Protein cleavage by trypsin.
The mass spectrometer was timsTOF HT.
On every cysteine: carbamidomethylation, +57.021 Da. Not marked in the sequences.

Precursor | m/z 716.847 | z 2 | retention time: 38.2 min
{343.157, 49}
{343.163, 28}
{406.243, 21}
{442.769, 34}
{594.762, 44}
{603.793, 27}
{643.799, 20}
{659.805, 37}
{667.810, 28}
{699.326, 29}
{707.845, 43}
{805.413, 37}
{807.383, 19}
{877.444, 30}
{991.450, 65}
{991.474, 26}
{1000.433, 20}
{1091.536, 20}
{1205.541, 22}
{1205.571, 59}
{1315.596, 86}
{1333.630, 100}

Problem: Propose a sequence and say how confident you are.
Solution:
* VQDVDAFHDMKK: 0.99

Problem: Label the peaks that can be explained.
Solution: 1333.630 -> y11 | 1205.571 -> y10 | 707.845 -> precursor-H2O++ | 805.413 -> y6 | 343.163 -> b3 | 991.474 -> y8 | 643.799 -> b11++

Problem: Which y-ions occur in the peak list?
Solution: y6, y8, y10 and y11.

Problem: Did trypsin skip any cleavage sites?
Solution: 1: after K11.

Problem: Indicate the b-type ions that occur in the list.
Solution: b3 and b11.

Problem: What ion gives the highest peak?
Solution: m/z: 1333.630 | Ion: y11 | Description: the last 11 residues (QDVDAFHDMKK), charge 1+